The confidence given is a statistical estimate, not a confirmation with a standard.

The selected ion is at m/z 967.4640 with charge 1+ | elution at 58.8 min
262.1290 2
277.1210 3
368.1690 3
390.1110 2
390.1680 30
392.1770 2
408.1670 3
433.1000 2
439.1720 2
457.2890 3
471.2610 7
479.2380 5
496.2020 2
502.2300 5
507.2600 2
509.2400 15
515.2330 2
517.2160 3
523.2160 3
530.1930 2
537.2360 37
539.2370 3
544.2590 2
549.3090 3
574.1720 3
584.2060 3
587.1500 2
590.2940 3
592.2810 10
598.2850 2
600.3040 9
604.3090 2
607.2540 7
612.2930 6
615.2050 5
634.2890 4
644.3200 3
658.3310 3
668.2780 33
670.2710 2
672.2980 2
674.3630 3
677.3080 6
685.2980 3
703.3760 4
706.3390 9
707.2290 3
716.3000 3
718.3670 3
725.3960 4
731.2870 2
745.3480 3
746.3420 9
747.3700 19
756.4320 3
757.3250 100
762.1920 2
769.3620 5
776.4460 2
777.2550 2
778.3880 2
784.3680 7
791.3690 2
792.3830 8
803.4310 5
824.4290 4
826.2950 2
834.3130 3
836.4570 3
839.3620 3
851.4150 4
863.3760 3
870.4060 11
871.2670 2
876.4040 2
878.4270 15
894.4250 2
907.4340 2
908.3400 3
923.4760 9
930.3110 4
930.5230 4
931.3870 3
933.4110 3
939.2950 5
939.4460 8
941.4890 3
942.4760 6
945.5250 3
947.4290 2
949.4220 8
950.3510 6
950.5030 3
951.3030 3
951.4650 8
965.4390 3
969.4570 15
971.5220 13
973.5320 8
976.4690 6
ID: PIPYEFMA - firm
Calculated mass: 966.4521 Da; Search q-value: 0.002; Taxon: Homo sapiens; Observed mass: 966.457 Da; Order taken from the database: P3-Y4
Annotated peaks:
| m/z | ion |
|---|---|
| 368.1690 | y3 |
| 390.1680 | int(PYE) |
| 471.2610 | b4 |
| 537.2360 | int(PYEF) |
| 600.3040 | b5 |
| 668.2780 | int(PYEFM) |
| 747.3700 | b6 |
| 757.3250 | y6 |
| 870.4060 | y7 |
| 878.4270 | b7 |

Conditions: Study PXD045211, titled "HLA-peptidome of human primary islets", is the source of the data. Sampled organism(s): Homo sapiens. Recorded for this sample: material: pancreatic islets; clinical group: non-diabetic donor; treatment: none (untreated); extract: HLA class I-bound peptides (W6/32 immunoprecipitation). The peptides were not produced by a protease digestion step. The instrument was timsTOF SCP.